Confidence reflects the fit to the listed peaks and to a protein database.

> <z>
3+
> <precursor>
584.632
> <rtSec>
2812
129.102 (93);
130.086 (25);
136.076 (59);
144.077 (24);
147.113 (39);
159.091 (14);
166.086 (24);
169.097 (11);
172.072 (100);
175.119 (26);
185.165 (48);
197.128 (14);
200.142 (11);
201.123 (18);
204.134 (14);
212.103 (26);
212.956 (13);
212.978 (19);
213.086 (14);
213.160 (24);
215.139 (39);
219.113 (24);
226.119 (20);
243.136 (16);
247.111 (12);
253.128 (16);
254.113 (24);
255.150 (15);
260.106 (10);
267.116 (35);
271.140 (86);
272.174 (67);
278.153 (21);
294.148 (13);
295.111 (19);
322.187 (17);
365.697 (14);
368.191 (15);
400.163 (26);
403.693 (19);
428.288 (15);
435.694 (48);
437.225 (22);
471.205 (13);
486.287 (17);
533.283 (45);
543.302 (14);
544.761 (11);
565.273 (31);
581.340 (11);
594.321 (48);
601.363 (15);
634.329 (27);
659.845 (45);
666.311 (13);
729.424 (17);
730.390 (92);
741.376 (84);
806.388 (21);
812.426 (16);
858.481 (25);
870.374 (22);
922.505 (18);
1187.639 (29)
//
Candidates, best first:
* NGVYMTDIKPQGVAMK [high, 99%]
PTMs: none
Chemical formula: C76H126N20O23S2
Bond coverage: 9 of 15
Organism: Bos taurus
Neutral mass: 1750.874 Da
Stretches of unproven order: N1-G2, T6-D7, P10-A14
What each peak is:
172.072: b2
129.102: y1-H2O
730.390: y7
271.140: b3
741.376: y13++
136.076: immonium Y
594.321: y11++
659.845: y12++
147.113: y1
267.116: internal YM-CO
1187.639: y11
130.086: y1-NH3
858.481: y8
254.113: b3-NH3
144.077: a2
278.153: y2
226.119: internal PQ
295.111: internal YM
486.287: y9++
253.128: b3-H2O
365.697: y7++

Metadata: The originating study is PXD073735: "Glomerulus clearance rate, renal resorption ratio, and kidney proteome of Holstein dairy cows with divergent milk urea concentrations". Sample: Bos taurus. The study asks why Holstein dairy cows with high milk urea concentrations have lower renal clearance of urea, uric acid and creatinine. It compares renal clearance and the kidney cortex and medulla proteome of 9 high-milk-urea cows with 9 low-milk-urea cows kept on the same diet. Sample conditions: strain: German Holstein; material: kidney cortex and medulla; medium: total mixed ration, 15% crude protein. Digestion of the proteins employed trypsin. Which instrument? Q Exactive HF.